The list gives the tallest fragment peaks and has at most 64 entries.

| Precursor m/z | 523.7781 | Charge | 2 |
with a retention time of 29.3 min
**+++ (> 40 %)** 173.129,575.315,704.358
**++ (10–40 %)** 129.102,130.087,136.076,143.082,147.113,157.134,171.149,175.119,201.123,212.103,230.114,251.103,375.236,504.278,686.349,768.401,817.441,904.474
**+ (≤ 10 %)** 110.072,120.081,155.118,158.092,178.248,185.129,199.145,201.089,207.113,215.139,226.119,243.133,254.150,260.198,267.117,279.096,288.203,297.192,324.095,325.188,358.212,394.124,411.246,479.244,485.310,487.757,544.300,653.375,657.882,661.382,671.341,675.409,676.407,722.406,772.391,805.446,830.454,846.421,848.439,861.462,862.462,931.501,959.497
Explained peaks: b2+ (143.082); y1-NH3+ (158.092); SI-CO internal (173.129); y1+ (175.119); EA internal (201.089); SI internal (201.123); b3-H2O+ (212.103); IE-CO internal (215.139); b3+ (230.114); IE internal (243.133); y2+ (288.203); b4-H2O+ (325.188); y3-NH3+ (358.212); y3+ (375.236); y4+ (504.278); y5+ (575.315); y6-H2O+ (686.349); y6+ (704.358); y7+ (817.441); y8+ (904.474)
Suggested sequence: AASIEAESLR (0.99)
Share of listed intensity explained: 55% | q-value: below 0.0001 | Measured neutral mass: 1045.542 Da
Another precursor seems to contribute: DYDEIVHR [z=2] - b2+ (279.096); b3+ (394.124); y3+ (411.246); y5+ (653.375); y6+ (768.401)

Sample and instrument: The origin of the sample is Moorella thermoacetica ATCC 39073. Sample details: strain: ATCC 39073. The protease used was trypsin. How were the spectra acquired? On Orbitrap Fusion Lumos, using HCD.